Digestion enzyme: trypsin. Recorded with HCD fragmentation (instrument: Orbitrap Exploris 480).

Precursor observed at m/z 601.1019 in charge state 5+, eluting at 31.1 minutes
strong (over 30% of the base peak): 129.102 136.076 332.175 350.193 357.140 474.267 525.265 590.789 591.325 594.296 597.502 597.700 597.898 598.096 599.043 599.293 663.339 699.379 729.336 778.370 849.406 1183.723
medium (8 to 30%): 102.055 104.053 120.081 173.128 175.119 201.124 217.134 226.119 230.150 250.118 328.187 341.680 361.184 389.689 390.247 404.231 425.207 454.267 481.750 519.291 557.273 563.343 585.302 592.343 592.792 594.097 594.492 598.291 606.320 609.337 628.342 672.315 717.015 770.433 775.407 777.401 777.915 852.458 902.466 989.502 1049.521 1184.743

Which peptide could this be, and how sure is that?
ETKIHPFYDALTKNYMSLADGSEKSR
How sure: very strong, 99%

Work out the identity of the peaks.
102.055 a1; 104.053 imm M; 120.081 imm F; 136.076 imm Y; 173.128 internal-SL-CO; 175.119 y1; 201.124 internal-SL; 230.150 internal-TK; 332.175 y6(2+); 389.689 y7(2+); 390.247 y3; 425.207 y8(2+); 454.267 b4-H2O; 481.750 y9(2+); 519.291 y4; 525.265 y10(2+); 557.273 b9-H2O(2+); 590.789 y11(2+); 591.325 b5-H2O; 592.792 b10-H2O(2+); 597.502 parent-H2O(5+); 597.700 parent-NH3(5+); 597.898 parent-NH3(5+) M+1; 598.096 parent-NH3(5+) M+2; 598.291 parent-NH3(5+) M+3; 606.320 y5; 609.337 b5; 663.339 y6; 672.315 y12(2+); 717.015 y19(3+); 729.336 y13(2+); 778.370 y7; 849.406 y8; 902.466 b15-H2O(2+); 1049.521 y10

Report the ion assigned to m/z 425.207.
Ion: y8(2+). m/z: 425.207. Corresponds to the last 8 residues (ADGSEKSR), charge 2+.

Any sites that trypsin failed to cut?
n = 3; after K3, K13 and K24.

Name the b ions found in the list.
b5.